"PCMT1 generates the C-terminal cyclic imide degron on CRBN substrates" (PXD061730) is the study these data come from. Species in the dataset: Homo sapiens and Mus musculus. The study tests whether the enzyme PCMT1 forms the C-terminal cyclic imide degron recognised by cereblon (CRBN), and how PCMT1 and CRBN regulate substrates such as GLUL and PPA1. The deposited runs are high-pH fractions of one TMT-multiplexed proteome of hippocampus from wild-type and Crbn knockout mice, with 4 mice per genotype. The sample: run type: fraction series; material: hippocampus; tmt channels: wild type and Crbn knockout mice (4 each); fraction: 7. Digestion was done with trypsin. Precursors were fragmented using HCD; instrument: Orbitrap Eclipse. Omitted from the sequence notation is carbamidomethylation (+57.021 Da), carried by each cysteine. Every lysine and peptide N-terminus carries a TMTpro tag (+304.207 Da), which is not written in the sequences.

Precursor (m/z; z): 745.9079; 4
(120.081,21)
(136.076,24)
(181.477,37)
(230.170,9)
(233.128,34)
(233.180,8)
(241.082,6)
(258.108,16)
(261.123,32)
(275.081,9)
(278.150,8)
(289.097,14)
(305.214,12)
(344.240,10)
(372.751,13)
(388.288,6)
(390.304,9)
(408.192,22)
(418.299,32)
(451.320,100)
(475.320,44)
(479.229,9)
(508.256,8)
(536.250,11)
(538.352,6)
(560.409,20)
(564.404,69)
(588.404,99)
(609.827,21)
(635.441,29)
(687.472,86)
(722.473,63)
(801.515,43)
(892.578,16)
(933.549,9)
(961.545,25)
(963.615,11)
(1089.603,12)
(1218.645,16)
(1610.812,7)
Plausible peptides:
1) IGIVGGCQEYTGAPYFAGISALK (firm, 99%)
Elemental formula: C124[13C]14H216N28[15N]4O38S; Calculated mass: 2979.6025 Da; Matched intensity: 87%; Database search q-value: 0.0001; Protein: ATP-dependent (S)-NAD(P)H-hydrate dehydratase (Naxd, Q9CZ42); Location: 72-94; Taxon: Mus musculus
Marked peaks: {"F immonium": 120.08, "Y immonium": 136.08, "int(PY-CO)": 233.13, "int(QE)": 258.11, "int(PY)": 261.12, "int(GGC)": 275.08, "int(CQ)": 289.10, "cleaved tag": 305.21, "a1": 390.30, "int(PYF)": 408.19, "b1": 418.30, "y1": 451.32, "b2": 475.32, "int(APYF)": 479.23, "int(PYFAG)": 536.25, "a3": 560.41, "y2": 564.40, "b3": 588.40, "y3": 635.44, "b4": 687.47, "y4": 722.47, "b6": 801.52, "y6": 892.58, "a7": 933.55, "b7": 961.55, "y7": 963.62, "b8": 1089.60, "b9": 1218.65, "b13": 1610.81}